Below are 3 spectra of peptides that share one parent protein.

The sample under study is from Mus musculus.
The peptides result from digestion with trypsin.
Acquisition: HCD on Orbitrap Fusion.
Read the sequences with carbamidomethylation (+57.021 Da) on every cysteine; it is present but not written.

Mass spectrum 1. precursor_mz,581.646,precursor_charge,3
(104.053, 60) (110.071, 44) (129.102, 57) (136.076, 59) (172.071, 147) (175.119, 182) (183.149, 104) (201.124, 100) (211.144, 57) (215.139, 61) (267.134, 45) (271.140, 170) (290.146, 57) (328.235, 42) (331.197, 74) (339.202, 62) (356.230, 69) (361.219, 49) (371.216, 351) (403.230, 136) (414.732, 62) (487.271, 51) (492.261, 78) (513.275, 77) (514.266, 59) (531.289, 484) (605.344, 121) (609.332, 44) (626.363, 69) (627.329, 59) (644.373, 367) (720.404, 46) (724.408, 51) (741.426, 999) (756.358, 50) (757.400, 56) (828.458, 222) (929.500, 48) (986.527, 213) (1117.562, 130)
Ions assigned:
175.12 → y1
290.15 → y2
403.23 → y3
531.29 → y4
644.37 → y5
741.43 → y6
371.22 → y6²⁺
828.46 → y7
414.73 → y7²⁺
929.50 → y8
986.53 → y9
1117.56 → y10
172.07 → b2
271.14 → b3
513.28 → b4
626.36 → b5
757.40 → b6
514.27 → y4-NH3
609.33 → b5-NH3
183.15 → internal PL-CO
211.14 → internal PL
328.24 → internal K[+114.0429]I-CO
339.20 → internal PLQ
356.23 → internal K[+114.0429]I
487.27 → internal K[+114.0429]IM
104.05 → imm(M)
Candidate sequences: {"NGVK[+114.0429]IMGTSPLQIDR": "firm"}

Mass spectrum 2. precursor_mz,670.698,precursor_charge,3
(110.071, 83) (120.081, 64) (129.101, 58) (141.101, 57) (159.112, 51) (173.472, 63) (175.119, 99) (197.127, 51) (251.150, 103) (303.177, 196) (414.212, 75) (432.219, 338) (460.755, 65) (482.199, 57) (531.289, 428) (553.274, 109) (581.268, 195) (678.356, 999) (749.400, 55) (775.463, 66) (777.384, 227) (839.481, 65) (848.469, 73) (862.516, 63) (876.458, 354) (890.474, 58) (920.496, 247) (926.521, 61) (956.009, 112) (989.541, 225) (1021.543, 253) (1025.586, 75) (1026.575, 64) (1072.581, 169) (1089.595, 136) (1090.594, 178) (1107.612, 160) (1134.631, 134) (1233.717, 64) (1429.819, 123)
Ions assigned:
175.12 → y1
303.18 → y3
432.22 → y4
531.29 → y5
678.36 → y6
920.50 → y7
460.76 → y7²⁺
1021.54 → y8
1134.63 → y9
1429.82 → y12
848.47 → y14²⁺
956.01 → y16²⁺
581.27 → b5
777.38 → b7
876.46 → b8
989.54 → b9
1090.59 → b10
414.21 → y4-H2O
1072.58 → b10-H2O
159.11 → a2
553.27 → a5
749.40 → a7
197.13 → internal PV
482.20 → internal SQEH
110.07 → imm(H)
120.08 → imm(F)
Candidate sequences: {"VSQEHPVVLTK[+114.0429]FVEGAR": "firm"}

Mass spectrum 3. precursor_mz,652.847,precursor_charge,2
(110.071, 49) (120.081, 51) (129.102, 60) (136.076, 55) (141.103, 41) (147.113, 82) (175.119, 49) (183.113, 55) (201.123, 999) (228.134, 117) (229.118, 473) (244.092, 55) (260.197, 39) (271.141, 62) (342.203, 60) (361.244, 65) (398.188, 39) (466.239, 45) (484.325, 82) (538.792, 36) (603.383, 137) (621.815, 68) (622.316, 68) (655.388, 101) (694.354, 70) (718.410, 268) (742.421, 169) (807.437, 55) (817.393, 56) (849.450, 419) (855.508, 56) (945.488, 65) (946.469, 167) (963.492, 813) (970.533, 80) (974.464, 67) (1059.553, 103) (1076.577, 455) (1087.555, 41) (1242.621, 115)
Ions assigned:
147.11 → y1
260.20 → y2
361.24 → y3
603.38 → y4
718.41 → y5
849.45 → y6
963.49 → y7
1076.58 → y8
538.79 → y8²⁺
229.12 → b2
342.20 → b3
129.10 → y1-H2O
945.49 → y7-H2O
946.47 → y7-NH3
1059.55 → y8-NH3
201.12 → a2
228.13 → internal LN
Candidate sequences: {"DILNMDK[+114.0429]TLK": "firm"}

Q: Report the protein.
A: Carbamoyl-phosphate synthase [ammonia], mitochondrial (Cps1, Q8C196).

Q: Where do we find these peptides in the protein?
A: DILNMDKTLK (883-892), NGVKIMGTSPLQIDR (1071-1085), VSQEHPVVLTKFVEGAR (1158-1174).

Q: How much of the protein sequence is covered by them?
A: Sequence coverage is 3% (42 of 1500 residues).